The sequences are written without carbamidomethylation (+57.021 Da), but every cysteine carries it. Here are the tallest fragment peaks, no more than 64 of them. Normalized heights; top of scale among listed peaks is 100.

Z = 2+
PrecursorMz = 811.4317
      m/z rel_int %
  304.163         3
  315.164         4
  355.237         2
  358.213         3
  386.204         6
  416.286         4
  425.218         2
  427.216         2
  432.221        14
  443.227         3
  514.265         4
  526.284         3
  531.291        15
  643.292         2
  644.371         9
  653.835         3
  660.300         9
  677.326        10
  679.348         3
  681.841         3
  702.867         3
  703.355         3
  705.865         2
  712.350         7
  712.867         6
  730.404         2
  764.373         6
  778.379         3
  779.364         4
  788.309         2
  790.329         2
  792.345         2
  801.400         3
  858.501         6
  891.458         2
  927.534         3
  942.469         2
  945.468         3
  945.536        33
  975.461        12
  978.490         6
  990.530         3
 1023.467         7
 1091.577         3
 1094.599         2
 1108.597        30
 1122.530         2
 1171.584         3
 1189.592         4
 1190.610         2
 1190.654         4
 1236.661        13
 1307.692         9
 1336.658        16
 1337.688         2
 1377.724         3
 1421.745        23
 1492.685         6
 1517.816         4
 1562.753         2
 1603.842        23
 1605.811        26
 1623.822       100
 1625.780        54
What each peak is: 304.163 = y2; 432.221 = y3; 531.291 = y4; 644.371 = y5; 858.501 = y6; 945.536 = y7; 1108.597 = y8; 1236.661 = y10; 1307.692 = y11; 1421.745 = y12; 315.164 = b3; 386.204 = b4; 443.227 = b5; 514.265 = b6; 677.326 = b7; 978.490 = b9; 1091.577 = b10; 1190.654 = b11; 927.534 = y7-H2O; 702.867 = y12-NH3^2; 1517.816 = y13-NH3; 425.218 = b5-H2O; 660.300 = b7-NH3
Likeliest peptide: SLNAGAYSK(hib)LVQER (0.90)
Modifications: hydroxyisobutyrylation on K9; Formula: C70H116N20O24; Monoisotopic mass: 1620.8471 Da; Error: +1.1 ppm; Intensity explained: 39%; Bonds covered: 11 of 13; Species: Mus musculus; Precursor neutral mass: 1620.849 Da

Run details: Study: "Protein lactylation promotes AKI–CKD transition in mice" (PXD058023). Taxonomy: Mus musculus. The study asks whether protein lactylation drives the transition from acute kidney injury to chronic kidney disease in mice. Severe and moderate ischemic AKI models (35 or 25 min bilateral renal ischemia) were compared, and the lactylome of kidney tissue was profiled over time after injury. Protease used: trypsin. Recorded on timsTOF Pro. Fragment m/z values are singly charged equivalents where a charge could be assigned, and as recorded otherwise.